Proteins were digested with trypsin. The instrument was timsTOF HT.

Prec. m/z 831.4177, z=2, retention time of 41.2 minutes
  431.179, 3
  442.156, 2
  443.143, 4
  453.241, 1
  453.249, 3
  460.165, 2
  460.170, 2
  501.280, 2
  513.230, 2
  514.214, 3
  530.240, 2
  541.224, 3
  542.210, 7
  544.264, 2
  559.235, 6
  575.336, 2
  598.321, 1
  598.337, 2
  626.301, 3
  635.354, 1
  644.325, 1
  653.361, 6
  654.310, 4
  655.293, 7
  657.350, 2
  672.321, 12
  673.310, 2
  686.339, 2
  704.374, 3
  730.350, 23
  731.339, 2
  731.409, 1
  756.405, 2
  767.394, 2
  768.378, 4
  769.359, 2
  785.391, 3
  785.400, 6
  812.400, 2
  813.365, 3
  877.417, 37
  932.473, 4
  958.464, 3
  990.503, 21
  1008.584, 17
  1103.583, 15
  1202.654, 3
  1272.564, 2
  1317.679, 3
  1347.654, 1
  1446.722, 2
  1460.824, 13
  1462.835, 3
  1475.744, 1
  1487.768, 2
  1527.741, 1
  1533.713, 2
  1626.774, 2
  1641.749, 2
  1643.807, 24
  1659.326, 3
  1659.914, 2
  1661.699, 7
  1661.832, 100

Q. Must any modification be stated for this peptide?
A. No reportable modification.

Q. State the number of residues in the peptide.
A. The peptide has 15 residues.

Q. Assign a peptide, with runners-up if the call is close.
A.
- QSEDVLIFGGDQTPR (0.99)

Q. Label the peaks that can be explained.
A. 501.280 y4; 730.350 y7; 877.417 y8; 990.503 y9; 1103.583 y10; 1202.654 y11; 1317.679 y12; 1446.722 y13; 460.165 b4; 559.235 b5; 672.321 b6; 785.400 b7; 932.473 b8; 442.156 b4-H2O; 443.143 b4-NH3; 541.224 b5-H2O; 542.210 b5-NH3; 654.310 b6-H2O; 655.293 b6-NH3; 768.378 b7-NH3; 1272.564 b12-NH3; 644.325 a6; 431.179 int(SEDV)
Probably mixed in: KWFLEGYSQTFQK [z=2] - 575.336 b4; 704.374 b5; 958.464 y8; 1347.654 y11